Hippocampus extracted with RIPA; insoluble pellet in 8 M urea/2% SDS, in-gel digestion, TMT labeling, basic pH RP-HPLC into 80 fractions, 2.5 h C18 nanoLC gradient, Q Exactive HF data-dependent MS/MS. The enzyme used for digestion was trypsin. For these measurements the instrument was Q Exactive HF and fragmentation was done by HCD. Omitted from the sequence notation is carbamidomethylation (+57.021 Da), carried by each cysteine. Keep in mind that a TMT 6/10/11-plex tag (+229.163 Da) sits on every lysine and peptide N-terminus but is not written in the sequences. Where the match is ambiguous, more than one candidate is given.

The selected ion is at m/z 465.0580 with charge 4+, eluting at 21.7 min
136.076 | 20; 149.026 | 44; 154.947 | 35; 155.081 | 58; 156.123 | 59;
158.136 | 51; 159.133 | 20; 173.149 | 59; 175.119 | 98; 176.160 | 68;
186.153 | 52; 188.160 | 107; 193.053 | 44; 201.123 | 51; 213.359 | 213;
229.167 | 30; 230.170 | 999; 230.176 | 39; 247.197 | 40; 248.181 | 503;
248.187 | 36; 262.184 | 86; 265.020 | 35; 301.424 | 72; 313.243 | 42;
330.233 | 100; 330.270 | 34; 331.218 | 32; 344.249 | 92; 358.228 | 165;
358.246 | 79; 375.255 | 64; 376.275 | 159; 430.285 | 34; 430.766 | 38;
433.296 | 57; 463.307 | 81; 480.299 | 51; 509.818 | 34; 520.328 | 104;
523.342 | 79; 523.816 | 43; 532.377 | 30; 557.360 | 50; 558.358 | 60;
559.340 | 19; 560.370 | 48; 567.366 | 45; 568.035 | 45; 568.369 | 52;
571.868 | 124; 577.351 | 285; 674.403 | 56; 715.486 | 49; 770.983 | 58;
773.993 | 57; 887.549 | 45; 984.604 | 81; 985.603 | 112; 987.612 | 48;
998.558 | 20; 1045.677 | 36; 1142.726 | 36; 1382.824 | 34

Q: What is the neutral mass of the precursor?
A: 1856.203 Da. Working: subtract the proton mass 1.00728 from the m/z, then multiply by 4.

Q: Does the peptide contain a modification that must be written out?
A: None.

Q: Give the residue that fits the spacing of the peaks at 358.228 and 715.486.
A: The gap amounts to 357.258; the matching residue is lysine (K) with a TMT 6/10/11-plex tag at residue mass 357.258.

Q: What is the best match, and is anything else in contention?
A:
1. QKPPQKSK (prob. 99%)

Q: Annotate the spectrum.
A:
intact tag 230.170
a1 330.233
b1 358.228
b2++ 358.246
y1 376.275
y2 463.307
y5++ 523.342
y6++ 571.868
b2 715.486
y5 1045.677
y6 1142.726

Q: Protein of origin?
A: Myelin-associated oligodendrocyte basic protein (Mobp, Q9D2P8), residues 137 to 144.

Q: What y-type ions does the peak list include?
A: y1, y2, y5 and y6.